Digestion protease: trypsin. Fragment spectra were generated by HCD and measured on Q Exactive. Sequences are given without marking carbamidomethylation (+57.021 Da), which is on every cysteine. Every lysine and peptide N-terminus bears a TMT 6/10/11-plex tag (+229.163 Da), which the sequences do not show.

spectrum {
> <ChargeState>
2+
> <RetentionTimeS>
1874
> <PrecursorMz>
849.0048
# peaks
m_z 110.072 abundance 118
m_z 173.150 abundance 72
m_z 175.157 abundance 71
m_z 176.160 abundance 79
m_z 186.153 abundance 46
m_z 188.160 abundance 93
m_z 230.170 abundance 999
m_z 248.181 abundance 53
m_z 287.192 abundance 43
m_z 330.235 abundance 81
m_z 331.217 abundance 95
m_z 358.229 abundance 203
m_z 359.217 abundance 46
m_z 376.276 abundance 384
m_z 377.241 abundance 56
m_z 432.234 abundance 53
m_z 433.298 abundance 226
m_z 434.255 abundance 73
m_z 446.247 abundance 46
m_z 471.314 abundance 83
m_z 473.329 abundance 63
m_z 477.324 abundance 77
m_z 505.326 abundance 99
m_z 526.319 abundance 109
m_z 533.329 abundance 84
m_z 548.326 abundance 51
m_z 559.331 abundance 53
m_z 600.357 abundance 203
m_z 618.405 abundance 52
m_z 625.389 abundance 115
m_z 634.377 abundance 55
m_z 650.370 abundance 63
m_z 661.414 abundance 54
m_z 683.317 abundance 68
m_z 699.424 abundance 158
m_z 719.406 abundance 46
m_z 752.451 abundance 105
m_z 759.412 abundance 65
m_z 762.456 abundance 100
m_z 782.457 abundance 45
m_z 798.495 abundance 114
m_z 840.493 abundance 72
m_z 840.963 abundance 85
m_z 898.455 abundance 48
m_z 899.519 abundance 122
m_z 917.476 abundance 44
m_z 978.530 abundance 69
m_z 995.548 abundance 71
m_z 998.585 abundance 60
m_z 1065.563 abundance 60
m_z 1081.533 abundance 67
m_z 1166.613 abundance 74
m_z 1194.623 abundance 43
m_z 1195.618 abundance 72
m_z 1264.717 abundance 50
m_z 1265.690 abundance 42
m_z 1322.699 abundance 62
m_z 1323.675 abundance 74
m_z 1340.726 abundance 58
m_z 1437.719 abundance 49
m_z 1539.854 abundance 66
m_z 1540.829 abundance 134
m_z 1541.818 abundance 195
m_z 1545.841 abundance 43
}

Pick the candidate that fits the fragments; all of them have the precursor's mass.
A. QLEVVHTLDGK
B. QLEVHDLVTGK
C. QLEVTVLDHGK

A, peptide QLEVVHTLDGK. Matches (b and y ions) = 13 for A, 8 for B and 8 for C.

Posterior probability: 99%
Peak identities: immonium H 110.072, whole tag 230.170, a1 330.235, b1 358.229, y1 376.276, y2 433.298, b2 471.314, y3 548.326, b3 600.357, y4 661.414, b4 699.424, y5 762.456, b5 798.495, p-NH3 2+ 840.493, y6 899.519, y7 998.585, b9 1264.717